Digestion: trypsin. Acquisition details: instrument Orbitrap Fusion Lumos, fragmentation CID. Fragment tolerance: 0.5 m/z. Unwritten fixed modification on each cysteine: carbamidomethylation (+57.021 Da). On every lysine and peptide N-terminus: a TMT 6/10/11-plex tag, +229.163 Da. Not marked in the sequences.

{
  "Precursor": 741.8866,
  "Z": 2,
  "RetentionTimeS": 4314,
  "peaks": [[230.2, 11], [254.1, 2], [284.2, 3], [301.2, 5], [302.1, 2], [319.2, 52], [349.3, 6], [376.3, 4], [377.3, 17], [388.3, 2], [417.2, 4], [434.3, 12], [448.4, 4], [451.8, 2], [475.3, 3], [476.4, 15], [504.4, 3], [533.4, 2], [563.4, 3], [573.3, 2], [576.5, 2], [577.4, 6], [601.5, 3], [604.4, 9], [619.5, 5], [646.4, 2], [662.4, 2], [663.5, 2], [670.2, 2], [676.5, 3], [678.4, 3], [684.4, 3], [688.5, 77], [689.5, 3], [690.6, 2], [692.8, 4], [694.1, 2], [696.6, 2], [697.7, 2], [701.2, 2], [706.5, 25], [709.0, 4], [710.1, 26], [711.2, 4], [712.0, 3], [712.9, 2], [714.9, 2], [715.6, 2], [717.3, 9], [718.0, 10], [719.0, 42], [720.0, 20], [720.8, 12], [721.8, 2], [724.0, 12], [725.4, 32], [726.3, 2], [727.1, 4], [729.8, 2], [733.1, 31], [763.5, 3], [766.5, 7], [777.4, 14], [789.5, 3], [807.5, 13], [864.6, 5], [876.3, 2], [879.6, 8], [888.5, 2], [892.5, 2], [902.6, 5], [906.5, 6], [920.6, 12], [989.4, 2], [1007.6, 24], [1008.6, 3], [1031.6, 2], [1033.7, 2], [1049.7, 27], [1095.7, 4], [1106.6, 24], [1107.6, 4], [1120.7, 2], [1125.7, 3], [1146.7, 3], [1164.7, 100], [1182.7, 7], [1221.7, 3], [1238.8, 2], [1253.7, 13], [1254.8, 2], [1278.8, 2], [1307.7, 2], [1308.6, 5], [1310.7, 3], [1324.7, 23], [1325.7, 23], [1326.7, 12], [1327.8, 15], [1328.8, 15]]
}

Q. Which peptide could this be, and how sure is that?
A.
1. FVTETLEDGSR: very strong, 99%

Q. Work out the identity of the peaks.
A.
y3-H2O: 301.2
y3: 319.2
a1: 349.3
b1: 377.3
y4-NH3: 417.2
y4: 434.3
a2: 448.4
b2: 476.4
y9 2+: 504.4
y5: 563.4
b3: 577.4
y6: 676.5
a4: 678.4
b4-H2O: 688.5
b4: 706.5
parent-H2O 2+: 733.1
y7: 777.4
b5-H2O: 789.5
b5: 807.5
b6-H2O: 902.6
y8: 906.5
b6: 920.6
y9: 1007.6
y9 iso1: 1008.6
b7-H2O: 1031.6
b7: 1049.7
y10: 1106.6
y10 iso1: 1107.6
b8-H2O: 1146.7
b8: 1164.7
b9: 1221.7
b10: 1308.6

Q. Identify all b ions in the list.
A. b1, b2, b3, b4, b5, b6, b7, b8, b9 and b10.